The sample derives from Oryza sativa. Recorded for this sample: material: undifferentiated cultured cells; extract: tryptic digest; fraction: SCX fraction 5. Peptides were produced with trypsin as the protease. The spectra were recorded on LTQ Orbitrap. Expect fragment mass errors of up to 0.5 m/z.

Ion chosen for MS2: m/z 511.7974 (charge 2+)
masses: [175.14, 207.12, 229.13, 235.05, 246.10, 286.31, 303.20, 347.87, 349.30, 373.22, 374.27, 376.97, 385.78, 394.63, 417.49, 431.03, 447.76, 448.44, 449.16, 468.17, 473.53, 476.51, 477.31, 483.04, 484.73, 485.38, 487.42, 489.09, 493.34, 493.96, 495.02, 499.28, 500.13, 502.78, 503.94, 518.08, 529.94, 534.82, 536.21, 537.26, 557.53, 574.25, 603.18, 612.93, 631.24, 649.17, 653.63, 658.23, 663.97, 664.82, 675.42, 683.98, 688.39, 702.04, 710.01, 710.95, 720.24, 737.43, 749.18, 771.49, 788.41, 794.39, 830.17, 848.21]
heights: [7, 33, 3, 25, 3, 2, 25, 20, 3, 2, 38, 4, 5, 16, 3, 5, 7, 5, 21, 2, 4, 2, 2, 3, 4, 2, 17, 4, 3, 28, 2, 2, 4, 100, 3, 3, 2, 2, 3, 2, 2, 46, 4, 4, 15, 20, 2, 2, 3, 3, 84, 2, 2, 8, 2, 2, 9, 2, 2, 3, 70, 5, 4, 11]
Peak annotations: 175.14 y1 | 207.12 a2 | 235.05 b2 | 303.20 y2 | 347.87 b3 | 374.27 y3 | 394.63 y7^2 | 449.16 b4 | 487.42 y4 | 502.78 precursor-H2O^2 | 536.21 b5 | 574.25 y5 | 631.24 b6-H2O | 649.17 b6 | 675.42 y6 | 720.24 b7 | 788.41 y7 | 848.21 b8
Plausible peptides:
1. SFLTSLAQR: very high
Calculated monoisotopic mass: 1021.5556 Da; Matched intensity: 77%; Backbone bonds with an ion: 7 of 8; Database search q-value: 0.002; Protein: Os02g0245000 protein (Os02g0245000, A3A505); Protein's organism: Oryza sativa; Observed mass: 1021.580 Da; Residues whose order the peaks leave open: S1-F2